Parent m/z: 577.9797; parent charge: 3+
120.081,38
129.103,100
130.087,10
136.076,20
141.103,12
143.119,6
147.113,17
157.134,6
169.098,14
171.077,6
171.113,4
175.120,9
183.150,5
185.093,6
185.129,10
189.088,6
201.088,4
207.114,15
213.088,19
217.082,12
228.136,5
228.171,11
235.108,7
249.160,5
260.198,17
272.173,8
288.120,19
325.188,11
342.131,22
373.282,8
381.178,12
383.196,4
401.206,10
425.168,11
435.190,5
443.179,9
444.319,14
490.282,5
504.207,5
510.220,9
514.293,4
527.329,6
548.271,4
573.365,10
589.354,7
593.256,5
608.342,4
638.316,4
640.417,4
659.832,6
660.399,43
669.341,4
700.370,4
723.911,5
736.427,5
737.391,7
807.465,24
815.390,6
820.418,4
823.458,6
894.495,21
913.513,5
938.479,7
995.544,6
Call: VKPAPDETSFSEALLK
How sure: very strong, 99%
Close rivals: n/a
Mods: none; Monoisotopic mass: 1730.9091 Da; Precursor error: +4.7 ppm; Matched intensity: 60%; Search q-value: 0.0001; From protein: Interleukin enhancer-binding factor 2 (ILF2, Q12905); Position in protein: 44-59; Residues whose order the peaks leave open: V1-K2, P3-D6
Annotated peaks:
- 120.081: imm(F)
- 129.103: y(1)-H2O
- 130.087: y(1)-NH3
- 147.113: y(1)
- 228.171: b(2)
- 260.198: y(2)
- 288.120: internal SEA
- 342.131: internal PDE
- 373.282: y(3)
- 381.178: internal PAPD
- 401.206: internal SEAL
- 435.190: internal FSEA
- 443.179: internal PDET
- 444.319: y(4)
- 510.220: internal PAPDE
- 573.365: y(5)
- 608.342: b(6)
- 659.832: y(12)-H2O++
- 660.399: y(6)
- 737.391: b(7)
- 807.465: y(7)
- 820.418: b(8)-H2O
- 894.495: y(8)
- 995.544: y(9)

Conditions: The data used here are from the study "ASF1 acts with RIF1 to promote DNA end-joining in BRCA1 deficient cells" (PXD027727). This one is from Homo sapiens. Recorded for this sample: strain: HEK293T; material: cells; genotype: SFB tag knock-in at endogenous RIF1 N-terminus; treatment: bait: SFB-RIF1; extract: chromatin fraction, tandem affinity purification. The enzyme used for digestion was trypsin. MS/MS on Q Exactive HF, fragmentation by HCD.